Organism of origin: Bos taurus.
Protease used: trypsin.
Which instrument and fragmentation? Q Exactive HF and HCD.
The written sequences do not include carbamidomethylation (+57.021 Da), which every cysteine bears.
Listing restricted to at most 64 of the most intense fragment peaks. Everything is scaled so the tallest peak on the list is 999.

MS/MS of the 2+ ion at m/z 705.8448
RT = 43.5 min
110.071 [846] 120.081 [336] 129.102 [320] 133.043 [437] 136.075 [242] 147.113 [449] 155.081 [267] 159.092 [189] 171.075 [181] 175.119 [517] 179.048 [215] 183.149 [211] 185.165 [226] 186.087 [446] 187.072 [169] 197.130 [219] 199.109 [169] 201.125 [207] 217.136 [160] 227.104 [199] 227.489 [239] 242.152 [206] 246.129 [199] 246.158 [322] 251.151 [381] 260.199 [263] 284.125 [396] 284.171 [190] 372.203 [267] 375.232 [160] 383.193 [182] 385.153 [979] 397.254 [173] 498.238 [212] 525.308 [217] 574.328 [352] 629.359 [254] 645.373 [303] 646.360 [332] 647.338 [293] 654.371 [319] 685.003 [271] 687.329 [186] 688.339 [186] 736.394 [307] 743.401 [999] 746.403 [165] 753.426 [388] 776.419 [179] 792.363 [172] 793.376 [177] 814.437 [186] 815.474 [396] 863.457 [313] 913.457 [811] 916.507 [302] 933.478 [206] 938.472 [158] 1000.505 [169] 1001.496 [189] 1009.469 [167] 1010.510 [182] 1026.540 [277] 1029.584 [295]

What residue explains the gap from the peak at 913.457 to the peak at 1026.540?
That is a gap of 113.083, so it matches leucine or isoleucine (L/I) (residue mass 113.084).

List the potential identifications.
{"[Gln->pyro-Glu]-QLCLCVEQHLK": 0.99}

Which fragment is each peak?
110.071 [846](Imm-H) 120.081 [336](n/a) 129.102 [320](y1-H2O) 133.043 [437](Imm-C(cam)) 136.075 [242](n/a) 147.113 [449](y1) 155.081 [267](n/a) 159.092 [189](n/a) 171.075 [181](n/a) 175.119 [517](n/a) 179.048 [215](n/a) 183.149 [211](n/a) 185.165 [226](n/a) 186.087 [446](n/a) 187.072 [169](n/a) 197.130 [219](a2) 199.109 [169](n/a) 201.125 [207](n/a) 217.136 [160](n/a) 227.104 [199](n/a) 227.489 [239](n/a) 242.152 [206](n/a) 246.129 [199](n/a) 246.158 [322](n/a) 251.151 [381](n/a) 260.199 [263](y2) 284.125 [396](n/a) 284.171 [190](n/a) 372.203 [267](n/a) 375.232 [160](n/a) 383.193 [182](n/a) 385.153 [979](b3) 397.254 [173](y3) 498.238 [212](b4) 525.308 [217](n/a) 574.328 [352](n/a) 629.359 [254](n/a) 645.373 [303](n/a) 646.360 [332](n/a) 647.338 [293](n/a) 654.371 [319](n/a) 685.003 [271](n/a) 687.329 [186](n/a) 688.339 [186](n/a) 736.394 [307](y6-NH3) 743.401 [999](n/a) 746.403 [165](n/a) 753.426 [388](y6) 776.419 [179](n/a) 792.363 [172](n/a) 793.376 [177](n/a) 814.437 [186](n/a) 815.474 [396](n/a) 863.457 [313](n/a) 913.457 [811](y7) 916.507 [302](n/a) 933.478 [206](n/a) 938.472 [158](n/a) 1000.505 [169](n/a) 1001.496 [189](n/a) 1009.469 [167](n/a) 1010.510 [182](n/a) 1026.540 [277](y8) 1029.584 [295](n/a)

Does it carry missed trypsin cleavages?
No site was missed.

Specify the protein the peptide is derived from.
Microtubule actin crosslinking factor 1 (MACF1, A0AAA9T0L5), residues 805 to 815.

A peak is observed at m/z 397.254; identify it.
m/z 397.254 = y3; the last 3 residues (HLK), charge 1+.

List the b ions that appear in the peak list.
b3 and b4.